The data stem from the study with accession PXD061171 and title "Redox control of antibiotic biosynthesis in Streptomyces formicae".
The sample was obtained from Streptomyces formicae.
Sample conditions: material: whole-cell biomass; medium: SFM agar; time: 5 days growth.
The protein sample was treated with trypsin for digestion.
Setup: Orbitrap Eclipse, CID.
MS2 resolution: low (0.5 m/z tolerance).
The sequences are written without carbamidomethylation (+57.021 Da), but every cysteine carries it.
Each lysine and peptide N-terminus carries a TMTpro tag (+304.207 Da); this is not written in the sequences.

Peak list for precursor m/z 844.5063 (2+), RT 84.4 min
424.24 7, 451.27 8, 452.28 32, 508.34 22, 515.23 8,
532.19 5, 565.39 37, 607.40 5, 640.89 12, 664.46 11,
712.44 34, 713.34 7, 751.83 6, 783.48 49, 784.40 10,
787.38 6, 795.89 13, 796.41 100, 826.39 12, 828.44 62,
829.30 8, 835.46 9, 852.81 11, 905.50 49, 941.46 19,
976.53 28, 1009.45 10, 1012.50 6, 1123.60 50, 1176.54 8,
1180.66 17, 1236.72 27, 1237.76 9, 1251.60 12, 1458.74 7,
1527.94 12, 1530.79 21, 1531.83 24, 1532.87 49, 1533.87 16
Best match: FIFAGPSGVGK
Match confidence: very high, 99%
Chemical formula: C68[13C]14H128N14[15N]4O19; Calculated mass: 1686.9954 Da; Share of listed intensity explained: 48%; Cleavages seen: 8 of 10; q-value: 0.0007; Observed mass: 1686.998 Da; Specificity: one end was not made by the enzyme; Order not fixed by the main ion series: G5-S7
Ion assignments: 451.27 (y1); 508.34 (y2); 607.40 (y3); 664.46 (y4); 905.50 (y7); 976.53 (y8); 1123.60 (y9); 1236.72 (y10); 452.28 (b1); 565.39 (b2); 712.44 (b3); 783.48 (b4); 1180.66 (b9); 424.24 (a1); 835.46 (precursor-H2O²⁺); 713.34 (b3+i); 784.40 (b4+i)